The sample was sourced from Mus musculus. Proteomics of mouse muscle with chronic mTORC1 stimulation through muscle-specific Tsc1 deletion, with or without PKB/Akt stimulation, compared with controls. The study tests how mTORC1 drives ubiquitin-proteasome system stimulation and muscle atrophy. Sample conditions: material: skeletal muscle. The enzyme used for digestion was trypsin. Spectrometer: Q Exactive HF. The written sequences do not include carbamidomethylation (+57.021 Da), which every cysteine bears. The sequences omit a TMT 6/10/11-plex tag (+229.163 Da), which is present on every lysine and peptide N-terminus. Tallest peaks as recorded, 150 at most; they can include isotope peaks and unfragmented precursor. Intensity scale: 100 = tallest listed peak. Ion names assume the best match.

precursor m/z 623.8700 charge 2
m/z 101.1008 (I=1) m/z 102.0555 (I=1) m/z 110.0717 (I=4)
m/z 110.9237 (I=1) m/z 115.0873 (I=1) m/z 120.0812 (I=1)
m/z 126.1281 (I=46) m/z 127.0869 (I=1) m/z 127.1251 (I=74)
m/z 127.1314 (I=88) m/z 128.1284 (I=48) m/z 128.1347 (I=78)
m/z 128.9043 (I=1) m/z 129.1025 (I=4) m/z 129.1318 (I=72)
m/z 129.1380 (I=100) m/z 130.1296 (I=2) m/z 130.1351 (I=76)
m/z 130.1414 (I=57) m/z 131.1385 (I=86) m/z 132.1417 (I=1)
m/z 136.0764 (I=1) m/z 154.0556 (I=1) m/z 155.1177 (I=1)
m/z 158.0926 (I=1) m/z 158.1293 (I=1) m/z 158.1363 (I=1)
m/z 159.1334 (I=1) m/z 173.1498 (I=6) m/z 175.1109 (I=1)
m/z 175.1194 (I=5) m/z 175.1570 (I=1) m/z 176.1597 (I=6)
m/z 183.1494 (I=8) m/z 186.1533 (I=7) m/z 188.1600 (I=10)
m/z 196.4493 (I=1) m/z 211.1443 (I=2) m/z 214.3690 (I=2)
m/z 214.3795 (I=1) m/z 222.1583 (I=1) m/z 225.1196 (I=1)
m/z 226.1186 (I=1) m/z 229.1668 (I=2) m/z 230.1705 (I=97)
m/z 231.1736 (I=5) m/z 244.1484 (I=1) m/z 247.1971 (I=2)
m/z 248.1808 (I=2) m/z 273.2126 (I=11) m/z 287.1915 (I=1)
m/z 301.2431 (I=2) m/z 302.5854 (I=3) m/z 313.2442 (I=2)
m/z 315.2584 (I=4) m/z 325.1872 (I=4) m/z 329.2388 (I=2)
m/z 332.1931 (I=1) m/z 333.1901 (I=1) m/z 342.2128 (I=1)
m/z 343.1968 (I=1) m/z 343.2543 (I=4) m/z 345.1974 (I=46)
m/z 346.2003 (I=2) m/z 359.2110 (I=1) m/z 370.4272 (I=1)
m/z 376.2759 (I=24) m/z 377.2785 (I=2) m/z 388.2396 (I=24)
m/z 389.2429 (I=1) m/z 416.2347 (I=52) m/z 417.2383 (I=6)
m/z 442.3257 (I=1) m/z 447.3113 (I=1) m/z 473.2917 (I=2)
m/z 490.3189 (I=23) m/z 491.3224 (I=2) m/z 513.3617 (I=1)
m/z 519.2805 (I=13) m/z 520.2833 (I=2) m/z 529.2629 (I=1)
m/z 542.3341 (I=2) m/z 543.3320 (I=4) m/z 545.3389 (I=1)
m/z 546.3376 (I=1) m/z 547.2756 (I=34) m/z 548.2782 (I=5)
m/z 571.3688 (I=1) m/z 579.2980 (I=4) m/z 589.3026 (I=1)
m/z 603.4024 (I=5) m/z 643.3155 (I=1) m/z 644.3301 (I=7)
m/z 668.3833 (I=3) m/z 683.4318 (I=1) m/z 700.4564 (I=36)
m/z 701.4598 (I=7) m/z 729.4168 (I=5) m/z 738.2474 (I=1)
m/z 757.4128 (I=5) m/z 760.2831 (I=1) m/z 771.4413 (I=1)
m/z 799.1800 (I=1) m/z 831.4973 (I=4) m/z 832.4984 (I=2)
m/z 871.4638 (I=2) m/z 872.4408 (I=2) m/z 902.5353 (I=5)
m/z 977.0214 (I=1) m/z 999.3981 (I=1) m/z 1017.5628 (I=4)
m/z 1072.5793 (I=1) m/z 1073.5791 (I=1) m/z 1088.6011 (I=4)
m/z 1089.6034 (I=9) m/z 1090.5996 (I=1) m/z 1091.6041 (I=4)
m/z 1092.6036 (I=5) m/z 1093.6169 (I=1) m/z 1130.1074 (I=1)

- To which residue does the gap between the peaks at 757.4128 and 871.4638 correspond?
  The distance between the peaks is 114.0510, which fits the residue mass of asparagine (N), 114.0429.

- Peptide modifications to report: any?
  No, none.

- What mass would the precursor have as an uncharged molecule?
  It is 1245.725 Da, since (m/z − 1.00728) × 2 gives that value.

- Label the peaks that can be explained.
  376.2759 is y1 +K, 490.3189 is y2 +N, 603.4024 is y3 +I, 700.4564 is y4 +P, 831.4973 is y5 +M, 902.5353 is y6 +A, 345.1974 is b1 +D, 416.2347 is b2 +A, 547.2756 is b3 +M, 644.3301 is b4 +P, 757.4128 is b5 +I, 871.4638 is b6 +N, 473.2917 is y2-NH3, 683.4318 is y4-NH3, 529.2629 is b3-H2O, 388.2396 is a2, 519.2805 is a3, 729.4168 is a5, 183.1494 is int PI-CO, 211.1443 is int PI, 325.1872 is int PIN, 230.1705 is cleaved tag, 126.1281 is reporter ion, 127.1251 is reporter ion, 127.1314 is reporter ion, 128.1284 is reporter ion, 128.1347 is reporter ion, 129.1318 is reporter ion, 129.1380 is reporter ion, 130.1296 is reporter ion, 130.1351 is reporter ion, 130.1414 is reporter ion, 131.1385 is reporter ion, 132.1417 is reporter ion isotope, 231.1736 is cleaved tag isotope, 346.2003 is b1 isotope, 377.2785 is y1 isotope, 389.2429 is a2 isotope, 417.2383 is b2 isotope, 491.3224 is y2 isotope, 520.2833 is a3 isotope, 548.2782 is b3 isotope, 701.4598 is y4 isotope, 832.4984 is y5 isotope

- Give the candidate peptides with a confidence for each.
  DAMPINK (high)

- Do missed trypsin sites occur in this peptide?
  No, none.

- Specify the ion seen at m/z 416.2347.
  The annotation at m/z 416.2347 is b2, which stands for the first 2 residues (DA), charge 1+.

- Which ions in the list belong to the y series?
  y1, y2, y3, y4, y5 and y6.